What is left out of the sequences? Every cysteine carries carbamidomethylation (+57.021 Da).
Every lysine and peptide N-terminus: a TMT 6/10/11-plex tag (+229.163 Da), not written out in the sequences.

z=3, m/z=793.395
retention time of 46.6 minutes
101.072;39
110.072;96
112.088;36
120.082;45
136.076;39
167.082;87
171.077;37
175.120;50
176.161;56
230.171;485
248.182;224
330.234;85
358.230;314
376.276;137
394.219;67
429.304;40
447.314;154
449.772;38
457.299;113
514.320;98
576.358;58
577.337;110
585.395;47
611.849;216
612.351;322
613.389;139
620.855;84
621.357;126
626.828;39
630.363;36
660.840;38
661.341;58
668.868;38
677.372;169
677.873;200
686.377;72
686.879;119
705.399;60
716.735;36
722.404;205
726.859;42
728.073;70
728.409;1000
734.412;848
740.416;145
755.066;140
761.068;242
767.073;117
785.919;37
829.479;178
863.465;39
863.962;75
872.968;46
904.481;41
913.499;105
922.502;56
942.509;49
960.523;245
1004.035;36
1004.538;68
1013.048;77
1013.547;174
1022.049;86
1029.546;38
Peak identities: 376.276 is y1 | 447.314 is y2 | 576.358 is y3 | 705.399 is y4 | 863.465 is y6 | 960.523 is y7 | 358.230 is b1 | 457.299 is b2 | 514.320 is b3 | 613.389 is b4 | 942.509 is y7-H2O | 1029.546 is y8-H3PO4 | 677.372 is y11-H3PO4 2+ | 829.479 is b6-H3PO4 | 577.337 is b9-H3PO4 2+ | 660.840 is b10-H3PO4 2+ | 330.234 is a1 | 429.304 is a2 | 585.395 is a4 | 101.072 is Q immonium | 112.088 is R-NH3 immonium | 120.082 is F immonium | 230.171 is intact tag | 661.341 is b10-H3PO4 2+ M+1 | 677.873 is y11-H3PO4 2+ M+1
Proposed peptides:
1. QVGVFS[+79.9663]PARS[+79.9663]PGTEEAK - 98%
Mods: phosphorylation on S6 and phosphorylation on S10
Monoisotopic mass: 2377.1486 Da
Bonds covered: 10 of 16
Order not shown by the fragments: F5-S10, G12-T13

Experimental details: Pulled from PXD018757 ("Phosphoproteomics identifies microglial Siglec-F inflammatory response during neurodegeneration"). The biological source of the sample is Mus musculus. Recorded for this sample: method: TMT labelled, phosphopeptide enrichment, LC-MS/MS. Proteins were subjected to digestion with trypsin. Fragmentation mode: HCD.